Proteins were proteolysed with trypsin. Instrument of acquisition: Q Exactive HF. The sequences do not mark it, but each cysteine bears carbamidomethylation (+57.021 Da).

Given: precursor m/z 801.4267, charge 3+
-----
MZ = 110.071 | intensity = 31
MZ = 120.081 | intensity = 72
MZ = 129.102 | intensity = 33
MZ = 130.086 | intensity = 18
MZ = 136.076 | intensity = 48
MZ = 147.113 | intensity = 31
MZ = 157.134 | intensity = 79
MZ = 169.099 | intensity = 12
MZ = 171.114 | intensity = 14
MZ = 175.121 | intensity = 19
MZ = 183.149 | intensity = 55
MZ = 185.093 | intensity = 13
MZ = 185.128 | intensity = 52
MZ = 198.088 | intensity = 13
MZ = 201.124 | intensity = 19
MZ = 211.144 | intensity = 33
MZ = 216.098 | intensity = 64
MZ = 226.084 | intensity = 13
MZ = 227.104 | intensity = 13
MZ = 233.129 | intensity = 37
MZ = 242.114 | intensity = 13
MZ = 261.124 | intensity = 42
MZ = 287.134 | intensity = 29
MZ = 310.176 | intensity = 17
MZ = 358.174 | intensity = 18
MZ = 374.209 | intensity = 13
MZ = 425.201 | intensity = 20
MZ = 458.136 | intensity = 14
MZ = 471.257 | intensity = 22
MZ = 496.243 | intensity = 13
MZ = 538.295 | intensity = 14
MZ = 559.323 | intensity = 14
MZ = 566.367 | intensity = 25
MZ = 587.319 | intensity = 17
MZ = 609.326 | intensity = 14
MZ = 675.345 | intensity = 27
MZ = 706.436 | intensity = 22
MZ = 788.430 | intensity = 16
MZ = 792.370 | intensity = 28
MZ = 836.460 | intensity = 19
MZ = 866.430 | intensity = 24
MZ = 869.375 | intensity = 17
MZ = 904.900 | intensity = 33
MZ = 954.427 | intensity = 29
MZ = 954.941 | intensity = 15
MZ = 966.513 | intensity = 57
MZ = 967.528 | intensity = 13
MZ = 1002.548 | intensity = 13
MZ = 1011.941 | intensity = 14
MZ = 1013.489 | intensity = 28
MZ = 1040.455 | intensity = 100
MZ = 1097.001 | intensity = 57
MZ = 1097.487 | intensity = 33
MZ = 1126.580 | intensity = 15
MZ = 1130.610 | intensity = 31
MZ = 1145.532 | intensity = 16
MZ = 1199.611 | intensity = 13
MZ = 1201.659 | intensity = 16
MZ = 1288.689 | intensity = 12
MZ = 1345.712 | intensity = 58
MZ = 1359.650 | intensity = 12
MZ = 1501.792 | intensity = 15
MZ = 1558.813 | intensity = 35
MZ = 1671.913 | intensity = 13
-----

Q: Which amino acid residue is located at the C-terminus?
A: K, that is, lysine.

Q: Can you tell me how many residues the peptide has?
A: 24 residues.

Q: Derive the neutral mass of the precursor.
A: It comes to 2401.258 Da, via (m/z − 1.00728) × 3.

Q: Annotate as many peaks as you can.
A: a2 = 157.13, int. GSA = 216.10, y13 = 1345.71, y19++ = 966.51, b2 = 185.13, imm(Y) = 136.08, y16 = 1558.81, y1-H2O = 129.10, y1 = 147.11, y10 = 1130.61, imm(H) = 110.07, int. SQA = 287.13, y5 = 675.35, b5 = 471.26, y3 = 425.20, y17++ = 836.46, y1-NH3 = 130.09, int. PYLGGV = 587.32, y11 = 1201.66, y6 = 788.43, y4 = 538.30, int. PYL = 374.21, int. GSA-H2O = 198.09, y17 = 1671.91, y12 = 1288.69

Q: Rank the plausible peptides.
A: AISQAPYLGGVGSAGTALLHIYDK
Confidence: near certain

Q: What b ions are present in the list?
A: b2 and b5.

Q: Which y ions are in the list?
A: y1, y3, y4, y5, y6, y10, y11, y12, y13, y16, y17 and y19.

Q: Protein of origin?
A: von Willebrand factor A domain-containing protein 2 (VWA2, Q5GFL6), residues 597 to 620.